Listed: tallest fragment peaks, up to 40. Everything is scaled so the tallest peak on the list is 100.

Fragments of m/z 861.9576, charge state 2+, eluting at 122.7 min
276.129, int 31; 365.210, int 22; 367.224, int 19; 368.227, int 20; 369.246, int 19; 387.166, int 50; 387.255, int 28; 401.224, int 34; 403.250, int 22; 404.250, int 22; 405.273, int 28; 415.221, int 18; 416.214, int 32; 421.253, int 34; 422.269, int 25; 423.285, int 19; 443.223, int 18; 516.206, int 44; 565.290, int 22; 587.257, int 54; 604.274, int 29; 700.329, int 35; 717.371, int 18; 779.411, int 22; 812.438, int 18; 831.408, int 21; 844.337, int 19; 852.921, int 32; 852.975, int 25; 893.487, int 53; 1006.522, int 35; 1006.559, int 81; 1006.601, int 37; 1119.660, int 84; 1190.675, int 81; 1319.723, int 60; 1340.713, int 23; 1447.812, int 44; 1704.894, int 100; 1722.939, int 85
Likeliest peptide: QFQEAIINTIAEFAK, 0.90
Precursor mass error: +1.1 ppm; Matched intensity: 44%; Backbone bonds with an ion: 6 of 14; Source protein: Protein EFR3 B (D915_005938, A0A4E0RXZ9); Observed mass: 1721.901 Da
Ion assignments: 565.29: y5 | 893.49: y8 | 1006.56: y9 | 1119.66: y10 | 1190.68: y11 | 1319.72: y12 | 604.27: b5 | 717.37: b6 | 387.17: b3-NH3 | 516.21: b4-NH3 | 587.26: b5-NH3 | 700.33: b6-NH3 | 812.44: b7-H2O | 415.22: TIAE internal

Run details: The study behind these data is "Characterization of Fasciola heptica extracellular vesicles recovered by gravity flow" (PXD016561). The specimen is from Fasciola hepatica. Conditions of this sample: material: extracellular vesicles from excretory-secretory products; time: adult stage, 5 h culture; extract: gravity flow dialysis isolation. Digestion: trypsin.